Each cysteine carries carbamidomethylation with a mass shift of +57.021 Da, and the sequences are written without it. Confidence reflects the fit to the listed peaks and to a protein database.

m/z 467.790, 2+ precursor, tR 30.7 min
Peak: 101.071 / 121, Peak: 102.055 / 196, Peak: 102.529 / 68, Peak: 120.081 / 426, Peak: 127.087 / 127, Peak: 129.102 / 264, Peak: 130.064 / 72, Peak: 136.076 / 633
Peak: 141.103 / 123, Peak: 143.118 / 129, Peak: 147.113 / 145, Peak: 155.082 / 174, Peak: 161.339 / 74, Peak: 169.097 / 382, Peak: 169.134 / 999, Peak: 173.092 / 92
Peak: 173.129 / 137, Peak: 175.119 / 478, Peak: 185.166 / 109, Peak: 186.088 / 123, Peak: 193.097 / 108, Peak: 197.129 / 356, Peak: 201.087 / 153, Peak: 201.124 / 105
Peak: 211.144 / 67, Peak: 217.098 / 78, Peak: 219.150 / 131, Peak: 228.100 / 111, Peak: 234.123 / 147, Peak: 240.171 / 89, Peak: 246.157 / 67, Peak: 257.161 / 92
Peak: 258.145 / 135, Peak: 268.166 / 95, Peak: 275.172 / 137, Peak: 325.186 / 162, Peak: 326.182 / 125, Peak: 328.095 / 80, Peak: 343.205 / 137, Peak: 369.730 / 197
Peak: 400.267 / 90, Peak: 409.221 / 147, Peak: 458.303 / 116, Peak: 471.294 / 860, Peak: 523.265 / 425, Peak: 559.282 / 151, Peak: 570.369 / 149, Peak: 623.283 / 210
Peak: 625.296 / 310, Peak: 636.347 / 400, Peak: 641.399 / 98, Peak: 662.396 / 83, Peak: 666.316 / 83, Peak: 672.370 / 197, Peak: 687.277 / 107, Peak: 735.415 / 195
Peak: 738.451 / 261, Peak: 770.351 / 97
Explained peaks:
- 147.113: y1
- 275.172: y2
- 471.294: y4
- 570.369: y5
- 641.399: y6
- 738.451: y7
- 369.730: y7²⁺
- 197.129: b2
- 129.102: y1-H2O
- 257.161: y2-H2O
- 258.145: y2-NH3
- 169.134: a2
- 268.166: VPA internal
- 325.186: PVQ internal
- 101.071: Q immonium
Possible identities:
  PVPAVPVQK 0.99
Elemental formula: C44H75N11O11; Calculated mass: 933.5648 Da; Intensity explained: 36%; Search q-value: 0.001; Source protein: Kinesin-like protein KIFC1 (KIFC1, Q9BW19); Species: Homo sapiens

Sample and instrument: The specimen is from Homo sapiens. Conditions of this sample: strain: OSU-CLL; material: cells; treatment: alkyne-tagged analog 19; time: 2 h; extract: click-chemistry biotin azide streptavidin pull-down, tryptic digest. Cleaved with trypsin. Fragmentation was carried out by HCD, with Orbitrap Fusion Lumos as the instrument.